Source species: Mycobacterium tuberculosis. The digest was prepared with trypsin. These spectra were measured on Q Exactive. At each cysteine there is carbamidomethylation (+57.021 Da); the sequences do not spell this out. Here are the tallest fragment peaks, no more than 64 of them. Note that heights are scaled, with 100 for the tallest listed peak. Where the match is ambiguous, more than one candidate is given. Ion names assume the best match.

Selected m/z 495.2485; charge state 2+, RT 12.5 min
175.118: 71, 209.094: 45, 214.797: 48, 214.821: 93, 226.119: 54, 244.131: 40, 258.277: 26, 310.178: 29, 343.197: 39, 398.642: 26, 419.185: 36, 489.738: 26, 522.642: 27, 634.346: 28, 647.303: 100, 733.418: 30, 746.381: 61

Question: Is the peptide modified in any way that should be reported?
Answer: No modification to report.

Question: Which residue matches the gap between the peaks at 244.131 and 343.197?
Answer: A gap of 99.066 fits valine (V), residue mass 99.068.

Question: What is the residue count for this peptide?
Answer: Its length is 8 residues.

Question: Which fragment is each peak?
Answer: 175.118: y(1) +R, 419.185: y(3) +ED, 647.303: y(5) +ID, 746.381: y(6) +V, 244.131: b(2) +DK, 343.197: b(3) +V, 226.119: b(2)-H2O

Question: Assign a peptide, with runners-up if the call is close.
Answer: DKVIDEDR
Confidence in the match: secure

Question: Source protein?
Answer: Serine protease Hip1 (hip1, P9WHR3), residues 403 to 410.

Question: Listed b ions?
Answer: b2 and b3.